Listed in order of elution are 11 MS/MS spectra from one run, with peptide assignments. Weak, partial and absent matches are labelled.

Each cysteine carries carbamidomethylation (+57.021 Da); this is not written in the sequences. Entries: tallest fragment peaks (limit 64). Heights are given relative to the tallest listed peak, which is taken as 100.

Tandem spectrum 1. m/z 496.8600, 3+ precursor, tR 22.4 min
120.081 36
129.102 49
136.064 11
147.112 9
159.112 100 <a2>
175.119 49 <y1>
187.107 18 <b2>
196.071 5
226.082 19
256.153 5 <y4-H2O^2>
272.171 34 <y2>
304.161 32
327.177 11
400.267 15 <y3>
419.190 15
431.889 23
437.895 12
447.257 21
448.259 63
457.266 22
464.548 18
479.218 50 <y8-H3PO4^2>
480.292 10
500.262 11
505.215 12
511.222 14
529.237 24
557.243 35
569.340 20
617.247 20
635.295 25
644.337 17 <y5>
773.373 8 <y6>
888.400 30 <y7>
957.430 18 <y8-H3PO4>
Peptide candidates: {"SVSCS(ph)DEDEKPR": "90%", "SVS(ph)CSDEDEKPR": "5%"}

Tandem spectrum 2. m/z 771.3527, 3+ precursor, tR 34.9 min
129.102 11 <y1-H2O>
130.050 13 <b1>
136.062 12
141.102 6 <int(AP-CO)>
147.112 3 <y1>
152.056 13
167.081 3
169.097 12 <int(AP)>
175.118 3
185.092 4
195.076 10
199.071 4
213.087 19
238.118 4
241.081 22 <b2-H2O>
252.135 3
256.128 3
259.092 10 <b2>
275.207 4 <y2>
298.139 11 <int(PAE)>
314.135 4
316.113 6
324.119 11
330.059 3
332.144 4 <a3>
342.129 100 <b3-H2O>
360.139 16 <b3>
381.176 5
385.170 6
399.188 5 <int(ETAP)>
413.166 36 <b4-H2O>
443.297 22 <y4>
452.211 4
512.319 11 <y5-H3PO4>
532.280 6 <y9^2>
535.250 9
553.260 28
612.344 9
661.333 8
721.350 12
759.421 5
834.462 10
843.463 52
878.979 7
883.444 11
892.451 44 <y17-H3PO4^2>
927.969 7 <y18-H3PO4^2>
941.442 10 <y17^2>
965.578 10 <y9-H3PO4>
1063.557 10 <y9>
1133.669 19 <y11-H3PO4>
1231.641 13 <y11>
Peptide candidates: {"(ac)-SETAPAETAT(ph)PAPVEKS(ph)PAKK": "70%", "(ac)-SETAPAET(ph)ATPAPVEKS(ph)PAKK": "25%"}

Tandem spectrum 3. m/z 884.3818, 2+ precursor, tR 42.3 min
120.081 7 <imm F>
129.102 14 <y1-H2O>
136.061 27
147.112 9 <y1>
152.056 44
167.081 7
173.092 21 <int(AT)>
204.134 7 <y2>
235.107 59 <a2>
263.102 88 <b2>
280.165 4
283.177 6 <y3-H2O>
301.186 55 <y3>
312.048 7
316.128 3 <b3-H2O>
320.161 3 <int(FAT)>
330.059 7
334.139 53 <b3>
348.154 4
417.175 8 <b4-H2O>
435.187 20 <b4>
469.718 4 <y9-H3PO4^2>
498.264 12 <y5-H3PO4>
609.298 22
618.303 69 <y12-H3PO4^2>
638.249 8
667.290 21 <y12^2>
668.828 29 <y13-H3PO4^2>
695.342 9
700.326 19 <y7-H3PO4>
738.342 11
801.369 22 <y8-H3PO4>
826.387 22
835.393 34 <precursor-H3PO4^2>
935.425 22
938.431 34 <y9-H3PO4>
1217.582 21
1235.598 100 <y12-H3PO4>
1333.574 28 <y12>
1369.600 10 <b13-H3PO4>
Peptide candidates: {"DFATPSLHTSDQS(ph)PGK": "90%", "DFATPSLHTS(ph)DQSPGK": "5%"}

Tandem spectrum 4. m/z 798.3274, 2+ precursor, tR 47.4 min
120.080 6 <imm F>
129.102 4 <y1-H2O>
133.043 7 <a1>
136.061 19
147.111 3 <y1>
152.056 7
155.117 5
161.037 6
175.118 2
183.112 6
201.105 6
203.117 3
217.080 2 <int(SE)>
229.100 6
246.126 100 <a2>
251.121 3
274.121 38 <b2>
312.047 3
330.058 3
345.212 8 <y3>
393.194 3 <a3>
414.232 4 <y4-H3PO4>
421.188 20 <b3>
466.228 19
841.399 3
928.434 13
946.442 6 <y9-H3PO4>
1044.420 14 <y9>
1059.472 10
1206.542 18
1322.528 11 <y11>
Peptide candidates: {"CIFMSETQSS(ph)PTK": "90%"}

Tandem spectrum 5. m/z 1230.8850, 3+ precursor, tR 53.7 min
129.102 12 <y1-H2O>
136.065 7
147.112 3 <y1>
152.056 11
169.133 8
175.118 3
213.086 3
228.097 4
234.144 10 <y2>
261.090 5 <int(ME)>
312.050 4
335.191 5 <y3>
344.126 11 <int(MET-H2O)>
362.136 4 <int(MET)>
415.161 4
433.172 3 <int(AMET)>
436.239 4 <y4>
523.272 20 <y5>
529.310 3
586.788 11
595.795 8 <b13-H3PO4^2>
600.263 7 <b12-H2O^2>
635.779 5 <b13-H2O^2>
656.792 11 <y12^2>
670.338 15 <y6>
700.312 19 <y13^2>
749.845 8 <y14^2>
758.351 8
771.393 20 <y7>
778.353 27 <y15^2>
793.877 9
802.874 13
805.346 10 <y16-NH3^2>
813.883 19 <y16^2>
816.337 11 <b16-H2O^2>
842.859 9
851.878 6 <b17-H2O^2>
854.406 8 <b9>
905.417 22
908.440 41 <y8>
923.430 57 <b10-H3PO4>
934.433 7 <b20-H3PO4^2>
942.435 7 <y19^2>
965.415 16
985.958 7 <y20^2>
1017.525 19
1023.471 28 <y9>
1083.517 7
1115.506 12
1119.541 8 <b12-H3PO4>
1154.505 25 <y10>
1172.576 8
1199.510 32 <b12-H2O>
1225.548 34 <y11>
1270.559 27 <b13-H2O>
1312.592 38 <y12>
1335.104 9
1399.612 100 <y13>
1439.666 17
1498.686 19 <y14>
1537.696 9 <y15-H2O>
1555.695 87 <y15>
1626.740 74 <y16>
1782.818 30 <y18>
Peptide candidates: {"EAGSGPARQS(ph)PVAMETASTGVAGVSSAMDHTFSTTSK": "95%"}

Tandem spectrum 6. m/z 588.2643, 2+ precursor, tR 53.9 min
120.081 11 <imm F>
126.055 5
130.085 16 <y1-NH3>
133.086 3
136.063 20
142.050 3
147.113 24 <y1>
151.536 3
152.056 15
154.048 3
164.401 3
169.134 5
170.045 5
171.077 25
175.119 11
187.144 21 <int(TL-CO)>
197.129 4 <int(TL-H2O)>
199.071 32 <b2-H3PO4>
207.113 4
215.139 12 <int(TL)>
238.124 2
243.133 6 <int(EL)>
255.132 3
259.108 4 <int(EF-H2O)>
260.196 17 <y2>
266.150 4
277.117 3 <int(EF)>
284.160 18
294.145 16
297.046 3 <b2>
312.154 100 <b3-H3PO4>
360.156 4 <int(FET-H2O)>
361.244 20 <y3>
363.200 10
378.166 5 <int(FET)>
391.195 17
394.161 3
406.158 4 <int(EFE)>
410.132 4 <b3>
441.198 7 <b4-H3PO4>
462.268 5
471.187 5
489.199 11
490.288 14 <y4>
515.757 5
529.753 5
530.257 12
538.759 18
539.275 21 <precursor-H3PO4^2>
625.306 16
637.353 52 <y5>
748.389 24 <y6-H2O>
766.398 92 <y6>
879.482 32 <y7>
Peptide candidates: {"S(ph)ELEFETLK": "99%"}

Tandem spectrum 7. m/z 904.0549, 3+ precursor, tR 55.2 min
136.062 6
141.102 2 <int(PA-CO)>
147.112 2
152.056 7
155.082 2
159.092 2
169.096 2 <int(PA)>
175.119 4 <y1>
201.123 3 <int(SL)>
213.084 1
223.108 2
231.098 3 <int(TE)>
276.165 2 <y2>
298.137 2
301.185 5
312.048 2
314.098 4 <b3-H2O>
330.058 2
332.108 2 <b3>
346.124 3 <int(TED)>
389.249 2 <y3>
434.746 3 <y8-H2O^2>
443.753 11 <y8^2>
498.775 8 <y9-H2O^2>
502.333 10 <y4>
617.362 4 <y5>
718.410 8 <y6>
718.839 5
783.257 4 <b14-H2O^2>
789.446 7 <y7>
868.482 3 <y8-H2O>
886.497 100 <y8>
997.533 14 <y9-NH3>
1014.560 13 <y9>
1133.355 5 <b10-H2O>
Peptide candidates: {"ESDMEHS(ph)PSATEDSLQPATDLLTR": "70%", "ESDMEHSPS(ph)ATEDSLQPATDLLTR": "10%"}

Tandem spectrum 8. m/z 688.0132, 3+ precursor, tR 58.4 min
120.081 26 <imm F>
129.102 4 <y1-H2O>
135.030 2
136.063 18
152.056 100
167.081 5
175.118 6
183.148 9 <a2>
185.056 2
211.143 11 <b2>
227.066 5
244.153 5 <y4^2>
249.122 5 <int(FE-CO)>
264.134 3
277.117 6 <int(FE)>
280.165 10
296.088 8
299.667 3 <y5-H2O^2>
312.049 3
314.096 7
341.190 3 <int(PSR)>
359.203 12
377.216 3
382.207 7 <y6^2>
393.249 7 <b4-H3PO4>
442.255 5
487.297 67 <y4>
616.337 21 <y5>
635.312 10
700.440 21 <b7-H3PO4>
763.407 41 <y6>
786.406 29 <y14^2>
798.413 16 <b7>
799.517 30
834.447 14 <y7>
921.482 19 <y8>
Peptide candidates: {"LPLS(ph)PPLVEDSAFEPSRK": "99%"}

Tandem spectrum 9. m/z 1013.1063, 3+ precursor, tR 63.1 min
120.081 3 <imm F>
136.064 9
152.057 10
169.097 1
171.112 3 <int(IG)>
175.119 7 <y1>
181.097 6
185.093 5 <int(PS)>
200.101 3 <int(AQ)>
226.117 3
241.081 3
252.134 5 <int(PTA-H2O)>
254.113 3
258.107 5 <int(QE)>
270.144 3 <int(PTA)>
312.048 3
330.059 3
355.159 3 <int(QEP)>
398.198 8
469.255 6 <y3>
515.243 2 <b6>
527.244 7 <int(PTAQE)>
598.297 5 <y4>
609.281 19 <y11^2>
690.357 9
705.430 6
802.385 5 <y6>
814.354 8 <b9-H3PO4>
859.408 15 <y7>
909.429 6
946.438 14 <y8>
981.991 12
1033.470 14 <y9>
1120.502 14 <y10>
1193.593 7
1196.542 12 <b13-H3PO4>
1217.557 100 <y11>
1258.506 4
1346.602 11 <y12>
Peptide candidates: {"AIGSGESET(ph)PPSTPTAQEPSSSGGFEFFR": "45%", "AIGSGESETPPST(ph)PTAQEPSSSGGFEFFR": "20%", "AIGSGES(ph)ETPPSTPTAQEPSSSGGFEFFR": "10%", "AIGSGESETPPS(ph)TPTAQEPSSSGGFEFFR": "10%"}

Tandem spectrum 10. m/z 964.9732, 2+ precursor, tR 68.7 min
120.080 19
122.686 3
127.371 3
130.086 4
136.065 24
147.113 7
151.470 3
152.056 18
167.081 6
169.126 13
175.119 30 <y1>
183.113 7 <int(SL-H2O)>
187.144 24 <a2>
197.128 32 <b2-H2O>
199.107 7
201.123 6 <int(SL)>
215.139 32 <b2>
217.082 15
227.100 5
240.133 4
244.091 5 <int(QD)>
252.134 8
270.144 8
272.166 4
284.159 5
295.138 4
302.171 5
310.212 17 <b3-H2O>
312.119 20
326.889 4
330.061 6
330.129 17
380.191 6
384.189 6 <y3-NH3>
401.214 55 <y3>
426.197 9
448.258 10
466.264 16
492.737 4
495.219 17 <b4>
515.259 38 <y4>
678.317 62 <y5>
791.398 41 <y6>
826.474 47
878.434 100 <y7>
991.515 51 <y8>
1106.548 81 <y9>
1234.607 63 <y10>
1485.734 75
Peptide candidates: {"ITIS(ph)SLQDLSIYNPER": "85%", "ITISS(ph)LQDLSIYNPER": "10%"}

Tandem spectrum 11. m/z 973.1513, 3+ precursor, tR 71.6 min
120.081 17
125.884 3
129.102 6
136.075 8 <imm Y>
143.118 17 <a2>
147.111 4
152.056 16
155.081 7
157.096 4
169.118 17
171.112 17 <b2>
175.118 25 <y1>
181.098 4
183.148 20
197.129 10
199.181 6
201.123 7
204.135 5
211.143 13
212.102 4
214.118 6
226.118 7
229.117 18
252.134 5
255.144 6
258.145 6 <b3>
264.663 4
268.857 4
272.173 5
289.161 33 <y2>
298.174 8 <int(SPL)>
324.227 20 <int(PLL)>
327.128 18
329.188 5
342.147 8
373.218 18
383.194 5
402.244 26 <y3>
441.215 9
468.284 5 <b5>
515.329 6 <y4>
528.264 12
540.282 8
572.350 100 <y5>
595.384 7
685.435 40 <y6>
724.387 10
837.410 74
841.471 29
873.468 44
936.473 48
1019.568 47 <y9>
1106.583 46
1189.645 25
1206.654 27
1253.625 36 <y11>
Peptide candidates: {"AVSPLLLT(ph)TTNSSEGLSM(ox)GNYIGLINR": "25%", "AVSPLLLTTTNSS(ph)EGLSM(ox)GNYIGLINR": "20%", "AVSPLLLTTTNS(ph)SEGLSM(ox)GNYIGLINR": "15%", "AVSPLLLTT(ph)TNSSEGLSM(ox)GNYIGLINR": "10%"}

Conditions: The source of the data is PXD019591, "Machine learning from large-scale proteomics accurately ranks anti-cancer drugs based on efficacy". The biological material was derived from Homo sapiens. Conditions of this sample: material: cancer cell line. Enzymatic digestion was performed using trypsin. Source instrument: Q Exactive Plus.